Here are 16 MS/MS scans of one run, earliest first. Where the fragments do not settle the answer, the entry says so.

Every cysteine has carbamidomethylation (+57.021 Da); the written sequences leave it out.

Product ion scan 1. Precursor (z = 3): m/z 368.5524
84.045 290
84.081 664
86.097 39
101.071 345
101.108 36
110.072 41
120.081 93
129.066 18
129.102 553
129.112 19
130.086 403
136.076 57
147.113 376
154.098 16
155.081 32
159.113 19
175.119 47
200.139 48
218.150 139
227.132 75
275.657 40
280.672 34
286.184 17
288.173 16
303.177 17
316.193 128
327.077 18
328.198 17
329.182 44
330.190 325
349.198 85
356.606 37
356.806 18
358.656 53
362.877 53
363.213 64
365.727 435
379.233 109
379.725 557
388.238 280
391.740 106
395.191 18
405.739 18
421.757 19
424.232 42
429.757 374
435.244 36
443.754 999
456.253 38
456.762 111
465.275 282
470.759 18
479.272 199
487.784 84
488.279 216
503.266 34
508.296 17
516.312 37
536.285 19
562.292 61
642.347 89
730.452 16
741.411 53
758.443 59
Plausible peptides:
1) R[Methyl]RGGFAVQAK (prob. 60%)
2) RR[Methyl]GGFAVQAK (prob. 40%)
Peak labels (best match):
* 84.045 = Imm-Q-NH3
* 84.081 = Imm-K-NH3
* 101.071 = Imm-Q
* 101.108 = Imm-K
* 120.081 = Imm-F
* 129.102 = y1-H2O
* 129.112 = Imm-R
* 130.086 = y1-NH3
* 147.113 = y1
* 200.139 = y2-H2O
* 218.150 = y2
* 328.198 = y3-H2O
* 329.182 = y3-NH3
* 330.190 = b6++
* 362.877 = precursor-NH3+++
* 363.213 = precursor-NH3+++ 13C
* 379.725 = b7++
* 435.244 = b8-NH3++
* 443.754 = b8++
* 470.759 = b9-NH3++
* 479.272 = b9++
* 516.312 = y5
* 642.347 = b6-NH3
* 730.452 = a7
* 741.411 = b7-NH3
* 758.443 = b7

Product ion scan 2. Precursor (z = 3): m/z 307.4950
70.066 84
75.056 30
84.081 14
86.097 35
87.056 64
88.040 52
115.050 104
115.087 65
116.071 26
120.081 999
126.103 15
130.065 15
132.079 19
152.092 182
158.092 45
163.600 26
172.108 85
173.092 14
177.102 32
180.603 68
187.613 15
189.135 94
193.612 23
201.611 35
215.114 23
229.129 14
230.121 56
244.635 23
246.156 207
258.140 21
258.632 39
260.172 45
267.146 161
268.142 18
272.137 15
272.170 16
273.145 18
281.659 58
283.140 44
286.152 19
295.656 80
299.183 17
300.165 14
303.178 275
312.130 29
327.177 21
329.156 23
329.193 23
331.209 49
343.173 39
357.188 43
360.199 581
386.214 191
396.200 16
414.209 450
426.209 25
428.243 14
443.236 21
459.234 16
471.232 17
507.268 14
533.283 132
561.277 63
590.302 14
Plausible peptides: not identified

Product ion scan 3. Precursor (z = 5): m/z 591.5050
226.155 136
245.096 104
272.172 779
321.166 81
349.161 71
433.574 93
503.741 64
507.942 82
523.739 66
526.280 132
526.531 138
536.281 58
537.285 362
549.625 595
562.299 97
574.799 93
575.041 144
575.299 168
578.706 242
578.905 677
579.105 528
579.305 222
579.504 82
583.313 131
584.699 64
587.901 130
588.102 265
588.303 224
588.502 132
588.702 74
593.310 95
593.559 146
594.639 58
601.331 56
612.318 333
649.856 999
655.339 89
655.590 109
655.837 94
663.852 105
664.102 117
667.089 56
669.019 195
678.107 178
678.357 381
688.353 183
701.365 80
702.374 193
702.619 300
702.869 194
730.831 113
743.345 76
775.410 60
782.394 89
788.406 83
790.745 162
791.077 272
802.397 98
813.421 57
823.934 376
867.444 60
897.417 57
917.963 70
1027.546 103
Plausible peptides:
1) M[Oxidation]PGGPKPGGGPGLSTPGGHPKPPHR[Methyl]GGGEPR (prob. 85%)
2) something unlisted (prob. 15%)
Error: -0.1 ppm
Backbone bonds with an ion: 13 of 30
Peak labels:
* 226.155 = internal PK
* 245.096 = b2
* 272.172 = y2
* 349.161 = internal PGGH
* 433.574 = y12+++
* 503.741 = b12++
* 537.285 = y10++
* 549.625 = y16+++
* 578.706 = precursor-CH4SO^5
* 578.905 = precursor-CH4SO^5 13C
* 579.105 = precursor-CH4SO^5 13C2
* 579.305 = precursor-CH4SO^5 13C3
* 583.313 = y17+++
* 587.901 = precursor-H2O^5
* 588.102 = precursor-NH3^5
* 588.303 = precursor-NH3^5 13C
* 588.502 = precursor-NH3^5 13C2
* 588.702 = precursor-NH3^5 13C3
* 601.331 = y11++
* 612.318 = y18+++
* 649.856 = y12++
* 669.019 = y20+++
* 701.365 = y21+++
* 775.410 = y15++
* 788.406 = b10-CH4SO
* 790.745 = y25+++
* 791.077 = y25+++ 13C
* 823.934 = y16++

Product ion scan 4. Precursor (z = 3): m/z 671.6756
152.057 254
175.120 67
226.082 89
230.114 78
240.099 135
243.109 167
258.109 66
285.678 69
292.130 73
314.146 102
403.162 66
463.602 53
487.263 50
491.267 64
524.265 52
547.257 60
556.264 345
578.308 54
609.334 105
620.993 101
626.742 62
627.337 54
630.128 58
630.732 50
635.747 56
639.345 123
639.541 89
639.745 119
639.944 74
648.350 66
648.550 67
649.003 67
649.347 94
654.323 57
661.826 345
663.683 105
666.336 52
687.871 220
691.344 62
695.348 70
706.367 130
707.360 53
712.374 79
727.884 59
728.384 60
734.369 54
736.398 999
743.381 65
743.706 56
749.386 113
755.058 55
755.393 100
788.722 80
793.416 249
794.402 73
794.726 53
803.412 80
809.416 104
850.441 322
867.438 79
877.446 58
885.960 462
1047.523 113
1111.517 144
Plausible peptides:
1) NQANNPPANALR[Methyl]GGASHPGR (prob. 90%)
Error: +0.1 ppm
Backbone bonds with an ion: 8 of 19
Peak labels:
* 175.120 = y1
* 226.082 = b2-NH3
* 243.109 = b2
* 314.146 = b3
* 639.345 = y13++
* 687.871 = y14++
* 695.348 = b14++
* 727.884 = y15-NH3++
* 728.384 = y15-NH3++ 13C
* 736.398 = y15++
* 793.416 = y16++
* 850.441 = y17++
* 877.446 = y18-NH3++
* 885.960 = y18++

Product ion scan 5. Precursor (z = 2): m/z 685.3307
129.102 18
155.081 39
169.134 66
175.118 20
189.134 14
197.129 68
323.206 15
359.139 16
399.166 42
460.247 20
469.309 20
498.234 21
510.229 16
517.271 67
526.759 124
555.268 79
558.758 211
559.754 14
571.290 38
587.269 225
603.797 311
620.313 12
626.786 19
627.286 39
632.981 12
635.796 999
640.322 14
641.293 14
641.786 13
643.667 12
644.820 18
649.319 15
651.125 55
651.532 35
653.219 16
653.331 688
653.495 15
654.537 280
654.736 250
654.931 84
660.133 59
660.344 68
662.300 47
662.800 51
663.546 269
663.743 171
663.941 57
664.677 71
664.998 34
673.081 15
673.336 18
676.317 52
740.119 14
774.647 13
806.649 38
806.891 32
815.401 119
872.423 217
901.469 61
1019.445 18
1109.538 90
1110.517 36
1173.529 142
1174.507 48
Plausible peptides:
1) VPGPM[Oxidation]GPNSGPSSR[Methyl] (prob. 99%)
Error: +0.9 ppm
Backbone bonds with an ion: 9 of 13
Peak labels:
* 155.081 = internal PG
* 169.134 = a2
* 189.134 = y1
* 197.129 = b2
* 359.139 = internal GPM[Oxidation]G
* 399.166 = internal PGPM[Oxidation]
* 460.247 = y4
* 498.234 = b5
* 510.229 = y10++
* 517.271 = y5
* 526.759 = y11-CH4SO++
* 555.268 = b6
* 558.758 = y11++
* 587.269 = y12++
* 603.797 = y13-CH4SO++
* 626.786 = y13-H2O++
* 627.286 = y13-NH3++
* 635.796 = y13++
* 653.331 = precursor-CH4SO++
* 676.317 = precursor-H2O++
* 815.401 = y8
* 872.423 = y9
* 1019.445 = y10
* 1109.538 = y12-CH4SO
* 1173.529 = y12

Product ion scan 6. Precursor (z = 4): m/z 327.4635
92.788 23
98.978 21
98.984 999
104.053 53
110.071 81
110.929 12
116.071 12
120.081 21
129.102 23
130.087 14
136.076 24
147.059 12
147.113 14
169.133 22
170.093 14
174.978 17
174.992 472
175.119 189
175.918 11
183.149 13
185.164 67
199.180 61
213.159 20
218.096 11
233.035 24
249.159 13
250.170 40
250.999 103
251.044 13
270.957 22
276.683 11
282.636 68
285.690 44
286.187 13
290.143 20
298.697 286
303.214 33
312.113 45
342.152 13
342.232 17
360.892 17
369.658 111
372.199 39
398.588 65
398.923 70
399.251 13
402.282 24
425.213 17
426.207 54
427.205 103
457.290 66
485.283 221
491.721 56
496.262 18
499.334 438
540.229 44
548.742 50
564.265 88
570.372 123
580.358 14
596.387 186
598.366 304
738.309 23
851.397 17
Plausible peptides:
1) LIR[Methyl]GGSLPPVKR (prob. 98%)
Error: +0.3 ppm
Backbone bonds with an ion: 8 of 11
Peak labels:
* 175.119 = y1
* 199.180 = a2
* 250.170 = y4++
* 286.187 = y2-NH3
* 298.697 = y5++
* 303.214 = y2
* 360.892 = y10+++
* 372.199 = internal R[Methyl]GGS
* 398.588 = y11+++
* 398.923 = y11+++ 13C
* 402.282 = y3
* 499.334 = y4
* 570.372 = a6
* 580.358 = b6-H2O
* 596.387 = y5
* 598.366 = b6

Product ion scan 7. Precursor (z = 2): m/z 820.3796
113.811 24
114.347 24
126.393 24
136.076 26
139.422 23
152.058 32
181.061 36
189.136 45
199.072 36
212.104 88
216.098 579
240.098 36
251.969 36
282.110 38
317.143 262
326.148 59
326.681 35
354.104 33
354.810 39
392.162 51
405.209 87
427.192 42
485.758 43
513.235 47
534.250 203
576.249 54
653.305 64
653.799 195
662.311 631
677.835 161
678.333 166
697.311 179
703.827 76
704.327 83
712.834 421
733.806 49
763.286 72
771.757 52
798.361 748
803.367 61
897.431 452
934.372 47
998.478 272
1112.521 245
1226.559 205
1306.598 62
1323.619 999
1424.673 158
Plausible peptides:
1) SQTPNNTVTYESER[Methyl] (prob. 99%)
Error: -2.4 ppm
Backbone bonds with an ion: 11 of 13
Peak labels:
* 136.076 = Imm-Y
* 189.136 = y1
* 199.072 = b2-NH3
* 212.104 = internal PN
* 216.098 = b2
* 317.143 = b3
* 326.148 = internal PNN
* 405.209 = y3
* 427.192 = internal TPNN
* 534.250 = y4
* 653.305 = y11-H2O++
* 653.799 = y11-NH3++
* 662.311 = y11++
* 697.311 = y5
* 703.827 = y12-H2O++
* 704.327 = y12-NH3++
* 712.834 = y12++
* 798.361 = y6
* 897.431 = y7
* 998.478 = y8
* 1112.521 = y9
* 1226.559 = y10
* 1306.598 = y11-NH3
* 1323.619 = y11
* 1424.673 = y12

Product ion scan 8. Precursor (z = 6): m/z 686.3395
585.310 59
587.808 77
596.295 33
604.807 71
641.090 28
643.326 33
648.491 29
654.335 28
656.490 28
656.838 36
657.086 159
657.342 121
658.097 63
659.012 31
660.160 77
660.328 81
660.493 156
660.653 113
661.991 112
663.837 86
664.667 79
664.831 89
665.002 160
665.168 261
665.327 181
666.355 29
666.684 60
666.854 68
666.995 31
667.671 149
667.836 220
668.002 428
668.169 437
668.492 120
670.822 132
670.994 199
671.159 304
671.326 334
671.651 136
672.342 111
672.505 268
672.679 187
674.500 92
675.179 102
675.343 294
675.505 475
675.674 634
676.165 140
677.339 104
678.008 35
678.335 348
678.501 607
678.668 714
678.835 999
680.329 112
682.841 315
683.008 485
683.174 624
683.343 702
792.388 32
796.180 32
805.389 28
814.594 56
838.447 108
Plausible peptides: unknown

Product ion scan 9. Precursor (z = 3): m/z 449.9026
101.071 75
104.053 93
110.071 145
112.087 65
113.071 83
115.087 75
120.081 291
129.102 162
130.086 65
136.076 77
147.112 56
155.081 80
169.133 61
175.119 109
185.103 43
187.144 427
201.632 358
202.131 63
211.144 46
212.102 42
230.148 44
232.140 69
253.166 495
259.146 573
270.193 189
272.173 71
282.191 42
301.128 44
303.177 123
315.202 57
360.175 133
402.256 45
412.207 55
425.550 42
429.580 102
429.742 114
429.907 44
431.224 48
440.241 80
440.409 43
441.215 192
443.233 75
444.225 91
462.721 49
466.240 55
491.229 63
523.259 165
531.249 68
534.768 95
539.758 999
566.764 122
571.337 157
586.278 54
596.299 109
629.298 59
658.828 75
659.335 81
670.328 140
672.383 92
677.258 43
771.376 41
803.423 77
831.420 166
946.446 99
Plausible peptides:
1) LRPGFMEDR[Methyl]GR (prob. 99%)
Error: -1.3 ppm
Backbone bonds with an ion: 9 of 10
Peak labels:
* 104.053 = Imm-M
* 112.087 = Imm-R-NH3
* 120.081 = Imm-F
* 155.081 = internal PG
* 175.119 = y1
* 201.632 = y3++
* 232.140 = y2
* 253.166 = b2-NH3
* 259.146 = y4++
* 270.193 = b2
* 360.175 = y9+++
* 402.256 = y3
* 412.207 = y10+++
* 444.225 = precursor-NH3+++
* 462.721 = y7++
* 491.229 = y8++
* 531.249 = y9-NH3++
* 539.758 = y9++
* 571.337 = b5
* 629.298 = y5-NH3
* 677.258 = internal PGFMED
* 803.423 = a7
* 831.420 = b7
* 946.446 = b8

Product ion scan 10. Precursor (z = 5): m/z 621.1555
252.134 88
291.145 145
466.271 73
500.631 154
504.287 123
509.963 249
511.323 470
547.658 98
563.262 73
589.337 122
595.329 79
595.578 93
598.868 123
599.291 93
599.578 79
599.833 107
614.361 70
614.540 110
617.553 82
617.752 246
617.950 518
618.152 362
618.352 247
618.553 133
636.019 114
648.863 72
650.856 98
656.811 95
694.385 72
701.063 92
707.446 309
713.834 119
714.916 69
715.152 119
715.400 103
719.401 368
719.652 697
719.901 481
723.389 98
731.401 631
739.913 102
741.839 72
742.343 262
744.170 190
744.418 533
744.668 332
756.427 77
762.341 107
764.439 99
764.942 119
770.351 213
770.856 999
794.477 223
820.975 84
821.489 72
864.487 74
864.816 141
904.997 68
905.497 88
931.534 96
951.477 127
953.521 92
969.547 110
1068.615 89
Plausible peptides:
1) KVTLTR[Methyl]GGLQQPPHLPAGPHAHSPVPPGIK (prob. 80%)
2) K[Methyl]VTLTRGGLQQPPHLPAGPHAHSPVPPGIK (prob. 10%)
Peak labels (best match):
* 252.134 = internal PPG
* 466.271 = y9++
* 509.963 = b14+++
* 511.323 = y5
* 547.658 = b15+++
* 617.553 = precursor-H2O^5
* 617.752 = precursor-NH3^5
* 617.950 = precursor-NH3^5 13C
* 618.152 = precursor-NH3^5 13C2
* 618.352 = precursor-NH3^5 13C3
* 636.019 = y19+++
* 707.446 = y7
* 731.401 = y15++
* 764.439 = b14++
* 764.942 = b14++ 13C
* 794.477 = y8
* 820.975 = b15++
* 864.487 = b25+++
* 864.816 = b25+++ 13C
* 904.997 = y18++
* 905.497 = y18++ 13C
* 931.534 = y9
* 953.521 = y19++

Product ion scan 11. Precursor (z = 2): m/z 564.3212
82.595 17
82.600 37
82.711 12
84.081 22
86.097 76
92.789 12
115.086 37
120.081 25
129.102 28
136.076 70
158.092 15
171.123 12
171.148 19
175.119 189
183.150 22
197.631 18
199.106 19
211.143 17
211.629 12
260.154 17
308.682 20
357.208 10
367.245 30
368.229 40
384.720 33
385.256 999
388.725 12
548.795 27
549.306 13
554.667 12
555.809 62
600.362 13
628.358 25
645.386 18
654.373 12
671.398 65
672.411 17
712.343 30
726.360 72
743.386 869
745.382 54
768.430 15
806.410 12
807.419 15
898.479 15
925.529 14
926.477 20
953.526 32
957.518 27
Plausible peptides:
1) R[Methyl]GGMIVDPLR (prob. 90%)
Error: -0.2 ppm
Backbone bonds with an ion: 4 of 9
Peak labels:
* 86.097 = Imm-L/I
* 158.092 = y1-NH3
* 175.119 = y1
* 183.150 = internal PL-CO
* 211.143 = internal PL
* 367.245 = y3-H2O
* 368.229 = y3-NH3
* 385.256 = y3
* 555.809 = precursor-NH3++
* 600.362 = a6
* 628.358 = b6
* 726.360 = b7-NH3
* 743.386 = b7
* 925.529 = a9
* 953.526 = b9
* 957.518 = y9

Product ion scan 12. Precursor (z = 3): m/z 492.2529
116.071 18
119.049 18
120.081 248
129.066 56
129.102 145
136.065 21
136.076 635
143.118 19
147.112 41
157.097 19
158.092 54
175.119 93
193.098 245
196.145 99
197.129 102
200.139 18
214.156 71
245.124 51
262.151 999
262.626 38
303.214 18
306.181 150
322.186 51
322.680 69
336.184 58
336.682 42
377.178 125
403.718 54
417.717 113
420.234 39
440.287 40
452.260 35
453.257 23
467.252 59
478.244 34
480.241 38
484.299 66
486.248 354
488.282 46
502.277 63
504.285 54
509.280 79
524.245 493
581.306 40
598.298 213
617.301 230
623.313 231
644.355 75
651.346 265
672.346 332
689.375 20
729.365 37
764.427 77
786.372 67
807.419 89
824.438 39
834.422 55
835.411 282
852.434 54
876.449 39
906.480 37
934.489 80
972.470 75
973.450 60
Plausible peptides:
1) QIGR[Methyl]GYYVFDSR (prob. 99%)
Error: +0.3 ppm
Backbone bonds with an ion: 7 of 11
Peak labels:
* 120.081 = Imm-F
* 136.076 = Imm-Y
* 158.092 = y1-NH3
* 175.119 = y1
* 214.156 = a2
* 245.124 = y2-NH3
* 262.151 = y2
* 262.626 = y4++
* 336.184 = b6-H2O++
* 336.682 = b6-NH3++
* 377.178 = y3
* 417.717 = b7-H2O++
* 452.260 = b4-NH3
* 467.252 = b8-H2O++
* 486.248 = precursor-H2O+++
* 509.280 = b5-NH3
* 524.245 = y4
* 598.298 = b10-H2O++
* 617.301 = y10++
* 623.313 = y5
* 672.346 = b6-NH3
* 689.375 = b6
* 786.372 = y6
* 824.438 = a7
* 834.422 = b7-H2O
* 835.411 = b7-NH3
* 852.434 = b7
* 934.489 = b8-NH3

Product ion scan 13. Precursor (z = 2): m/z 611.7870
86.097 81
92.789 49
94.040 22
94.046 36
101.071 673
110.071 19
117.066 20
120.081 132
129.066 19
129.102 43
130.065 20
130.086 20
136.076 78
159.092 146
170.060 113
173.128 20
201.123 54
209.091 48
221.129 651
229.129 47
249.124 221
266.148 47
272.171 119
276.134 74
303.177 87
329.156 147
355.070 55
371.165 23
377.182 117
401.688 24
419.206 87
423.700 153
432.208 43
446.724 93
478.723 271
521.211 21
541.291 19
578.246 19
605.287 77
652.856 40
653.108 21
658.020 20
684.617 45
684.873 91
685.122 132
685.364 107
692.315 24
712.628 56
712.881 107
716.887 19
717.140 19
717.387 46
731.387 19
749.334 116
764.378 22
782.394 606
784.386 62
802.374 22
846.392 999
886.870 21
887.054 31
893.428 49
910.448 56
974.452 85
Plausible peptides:
1) TFQPGSWM[Oxidation]PR (prob. 99%)
Error: -0.5 ppm
Backbone bonds with an ion: 7 of 9
Peak labels:
* 101.071 = Imm-Q
* 120.081 = Imm-F
* 159.092 = Imm-W
* 221.129 = a2
* 249.124 = b2
* 272.171 = y2
* 276.134 = internal FQ
* 377.182 = b3
* 419.206 = y3
* 423.700 = y7++
* 478.723 = y8-H2O++
* 541.291 = y4-CH4SO
* 605.287 = y4
* 692.315 = y5
* 749.334 = y6
* 782.394 = y7-CH4SO
* 846.392 = y7
* 910.448 = y8-CH4SO
* 974.452 = y8

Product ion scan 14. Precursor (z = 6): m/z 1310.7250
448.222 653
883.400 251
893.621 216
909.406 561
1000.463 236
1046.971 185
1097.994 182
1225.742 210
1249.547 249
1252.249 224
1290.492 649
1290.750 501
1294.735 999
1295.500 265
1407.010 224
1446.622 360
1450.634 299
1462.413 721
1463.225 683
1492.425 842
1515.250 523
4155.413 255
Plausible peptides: no reliable match

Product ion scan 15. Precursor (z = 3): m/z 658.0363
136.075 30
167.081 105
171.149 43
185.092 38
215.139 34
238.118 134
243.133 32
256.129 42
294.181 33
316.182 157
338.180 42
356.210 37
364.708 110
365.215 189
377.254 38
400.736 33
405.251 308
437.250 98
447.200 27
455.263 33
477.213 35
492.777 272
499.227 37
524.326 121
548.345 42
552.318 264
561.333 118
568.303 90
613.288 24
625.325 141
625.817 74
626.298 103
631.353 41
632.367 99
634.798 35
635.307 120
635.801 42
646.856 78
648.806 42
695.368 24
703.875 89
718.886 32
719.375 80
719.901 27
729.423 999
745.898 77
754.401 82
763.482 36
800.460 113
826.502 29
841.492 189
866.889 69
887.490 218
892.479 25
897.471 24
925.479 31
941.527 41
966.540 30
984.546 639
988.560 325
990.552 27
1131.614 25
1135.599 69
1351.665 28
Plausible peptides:
1) LSHVPPPLFPSAPATLASR[Methyl] (prob. 99%)
Error: -3.6 ppm
Backbone bonds with an ion: 13 of 18
Peak labels:
* 167.081 = internal PS-H2O
* 185.092 = internal PS
* 215.139 = internal TL
* 238.118 = internal PSA-H2O
* 256.129 = internal PSA
* 294.181 = internal VPP
* 316.182 = b6++
* 338.180 = b3
* 356.210 = y7-H2O++
* 364.708 = b7++
* 365.215 = y7++
* 400.736 = y8++
* 405.251 = internal PPPL
* 437.250 = b4
* 455.263 = internal PPLF
* 492.777 = y10++
* 552.318 = internal PPPLF
* 561.333 = y5
* 631.353 = b6
* 632.367 = y6
* 719.901 = y14++
* 729.423 = y7
* 800.460 = y8
* 841.492 = b8
* 887.490 = y9
* 892.479 = b18++
* 966.540 = y10-H2O
* 984.546 = y10
* 988.560 = b9
* 1131.614 = y11

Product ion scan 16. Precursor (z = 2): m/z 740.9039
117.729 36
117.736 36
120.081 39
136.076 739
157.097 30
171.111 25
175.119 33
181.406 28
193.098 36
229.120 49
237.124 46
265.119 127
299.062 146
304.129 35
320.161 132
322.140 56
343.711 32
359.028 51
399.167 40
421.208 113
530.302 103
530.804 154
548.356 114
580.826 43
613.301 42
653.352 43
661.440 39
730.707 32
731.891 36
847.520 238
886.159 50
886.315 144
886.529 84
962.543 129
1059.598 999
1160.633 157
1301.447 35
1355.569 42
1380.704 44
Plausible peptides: unassigned

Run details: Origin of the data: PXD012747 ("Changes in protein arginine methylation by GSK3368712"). Biological source: Homo sapiens. Proteins were cut into peptides with trypsin. Frag. method: HCD.